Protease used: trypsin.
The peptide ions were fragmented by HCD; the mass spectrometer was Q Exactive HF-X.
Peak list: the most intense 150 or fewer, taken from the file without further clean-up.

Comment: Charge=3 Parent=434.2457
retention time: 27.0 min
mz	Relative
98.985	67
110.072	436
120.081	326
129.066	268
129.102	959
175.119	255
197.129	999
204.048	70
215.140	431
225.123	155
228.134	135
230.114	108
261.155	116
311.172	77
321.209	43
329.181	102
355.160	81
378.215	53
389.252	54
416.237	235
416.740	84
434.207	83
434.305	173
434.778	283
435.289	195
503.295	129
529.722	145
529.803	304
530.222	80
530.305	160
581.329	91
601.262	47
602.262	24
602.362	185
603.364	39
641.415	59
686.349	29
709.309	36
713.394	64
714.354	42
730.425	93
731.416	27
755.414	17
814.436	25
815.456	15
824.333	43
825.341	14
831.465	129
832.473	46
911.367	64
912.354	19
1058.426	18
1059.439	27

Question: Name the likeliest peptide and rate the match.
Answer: EIGGLTQVNKNK
Probability correct: 0.99

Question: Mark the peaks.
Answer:
129.102	y1-H2O
215.140	a2
225.123	b2-H2O
228.134	internal IGG
261.155	y2
311.172	internal TQV-H2O
329.181	internal TQV
389.252	y3
416.237	y7++
416.740	y7++ 13C
503.295	y4
529.803	y10++
530.305	y10++ 13C
602.362	y5
603.364	y5 13C
713.394	y6-NH3
730.425	y6
814.436	y7-NH3
831.465	y7
832.473	y7 13C

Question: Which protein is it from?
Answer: AT-rich interactive domain-containing protein 1A (Arid1a, A2BH40), residues 1061 to 1072.

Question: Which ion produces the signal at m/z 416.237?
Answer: m/z 416.237 is labelled y7++, which refers to the last 7 residues (TQVNKNK), charge 2+.

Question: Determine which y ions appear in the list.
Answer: y2, y3, y4, y5, y6, y7 and y10.

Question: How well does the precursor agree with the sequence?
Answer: A theoretical m/z of 434.2455 puts the error at +0.5 ppm.